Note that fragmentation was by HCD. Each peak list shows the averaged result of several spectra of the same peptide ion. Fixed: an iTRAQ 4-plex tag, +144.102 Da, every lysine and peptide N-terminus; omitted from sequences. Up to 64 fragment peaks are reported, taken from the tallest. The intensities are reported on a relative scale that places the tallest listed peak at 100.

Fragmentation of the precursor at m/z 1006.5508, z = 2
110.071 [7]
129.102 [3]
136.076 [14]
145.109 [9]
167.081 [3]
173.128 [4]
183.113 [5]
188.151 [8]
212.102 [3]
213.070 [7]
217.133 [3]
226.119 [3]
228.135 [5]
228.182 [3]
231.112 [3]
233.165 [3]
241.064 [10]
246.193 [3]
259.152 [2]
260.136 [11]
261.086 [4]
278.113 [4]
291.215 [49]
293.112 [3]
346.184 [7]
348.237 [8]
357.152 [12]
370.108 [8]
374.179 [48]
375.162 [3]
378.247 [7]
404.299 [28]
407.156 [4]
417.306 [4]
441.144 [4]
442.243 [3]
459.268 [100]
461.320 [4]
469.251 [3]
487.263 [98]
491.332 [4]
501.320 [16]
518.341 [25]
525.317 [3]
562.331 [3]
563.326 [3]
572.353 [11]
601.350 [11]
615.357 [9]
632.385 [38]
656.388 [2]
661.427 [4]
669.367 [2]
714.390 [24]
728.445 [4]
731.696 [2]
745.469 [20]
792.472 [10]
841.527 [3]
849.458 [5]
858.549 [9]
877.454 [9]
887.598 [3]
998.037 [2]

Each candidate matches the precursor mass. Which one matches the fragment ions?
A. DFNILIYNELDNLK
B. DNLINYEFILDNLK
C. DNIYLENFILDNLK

B
Matched b and y ions by option: 4 for A, 8 for B and 6 for C.

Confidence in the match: high
Explained peaks:
a3+	459.268
b3+	487.263
y1+	291.215
b2+	374.179
y2+	404.299
y3+	518.341
b5+	714.390
y3-NH3+	501.320
immonium Y	136.076
b2-NH3+	357.152
b1+	260.136
y4-H2O+	615.357
b6+	877.454
intact tag	145.109
a2+	346.184
a6+	849.458
internal NL	228.135
internal NYE	407.156
internal NY	278.113
y5-H2O+	728.445
b3-H2O+	469.251
y6-H2O+	841.527
internal YE	293.112
precursor-NH3++	998.037